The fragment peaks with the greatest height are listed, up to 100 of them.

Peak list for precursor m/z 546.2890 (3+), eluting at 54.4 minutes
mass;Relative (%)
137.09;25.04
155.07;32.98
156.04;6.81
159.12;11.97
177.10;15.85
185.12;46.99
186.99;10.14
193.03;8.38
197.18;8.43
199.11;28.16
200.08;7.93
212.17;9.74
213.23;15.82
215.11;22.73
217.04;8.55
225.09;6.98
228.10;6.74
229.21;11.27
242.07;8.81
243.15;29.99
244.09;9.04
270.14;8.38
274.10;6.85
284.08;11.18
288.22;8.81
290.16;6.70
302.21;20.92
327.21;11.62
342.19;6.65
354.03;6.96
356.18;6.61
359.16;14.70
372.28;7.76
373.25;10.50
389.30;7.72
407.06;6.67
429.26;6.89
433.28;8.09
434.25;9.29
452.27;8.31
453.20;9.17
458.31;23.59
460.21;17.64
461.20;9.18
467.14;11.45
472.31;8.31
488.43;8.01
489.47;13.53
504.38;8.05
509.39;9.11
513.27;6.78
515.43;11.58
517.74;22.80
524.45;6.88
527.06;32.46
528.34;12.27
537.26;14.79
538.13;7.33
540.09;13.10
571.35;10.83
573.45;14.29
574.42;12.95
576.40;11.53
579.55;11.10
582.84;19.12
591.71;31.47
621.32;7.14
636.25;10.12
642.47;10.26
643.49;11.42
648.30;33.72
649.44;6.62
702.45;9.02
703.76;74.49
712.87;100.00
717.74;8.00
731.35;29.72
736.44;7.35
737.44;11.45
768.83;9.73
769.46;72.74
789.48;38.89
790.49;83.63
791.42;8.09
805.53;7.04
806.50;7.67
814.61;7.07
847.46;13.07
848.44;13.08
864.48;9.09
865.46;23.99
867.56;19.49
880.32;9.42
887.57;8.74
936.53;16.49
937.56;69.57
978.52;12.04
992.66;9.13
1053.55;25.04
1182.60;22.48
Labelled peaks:
* 155.07 = y_1
* 302.21 = y_2
* 359.16 = y_3
* 731.35 = y_6
* 867.56 = y_7
* 434.25 = y_7^2
* 290.16 = y_7^3
* 1053.55 = y_9
* 527.06 = y_9^2
* 1182.60 = y_10
* 591.71 = y_10^2
* 648.30 = y_11^2
* 712.87 = y_12^2
* 769.46 = y_13^2
* 513.27 = y_13^3
* 213.23 = b_2
* 137.09 = y_1-18
* 185.12 = a_2
* 159.12 = imm(W)
Sequence: VLELEGEK(+8)GEWGFK(+8)
Confidence: 0.99
Modified residues: a heavy SILAC label on K8 and a heavy SILAC label on K14
Formula: C63[13C]12H113N13[15N]4O23
Monoisotopic mass: 1635.8479 Da
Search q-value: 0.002
Protein: COP9 signalosome complex subunit 2 (COPS2, P61201)
Protein positions: 57-70
Order not shown by the fragments: G6-E7, G9-W11

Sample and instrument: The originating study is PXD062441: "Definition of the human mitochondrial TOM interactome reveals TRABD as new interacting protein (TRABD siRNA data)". The material is from Homo sapiens. Recorded for this sample: strain: HEK293 Flp-In T-REx; material: whole cell lysate; medium: SILAC DMEM high glucose with 10% dialyzed FBS; time: 72 h after siRNA transfection; silac mix: TRABD siRNA versus non-targeting siRNA. Peptides were produced with trypsin as the protease. Peptides were fragmented with HCD and the spectra were recorded on Orbitrap Ascend. Low-resolution MS/MS; allow 0.5 m/z on fragment masses.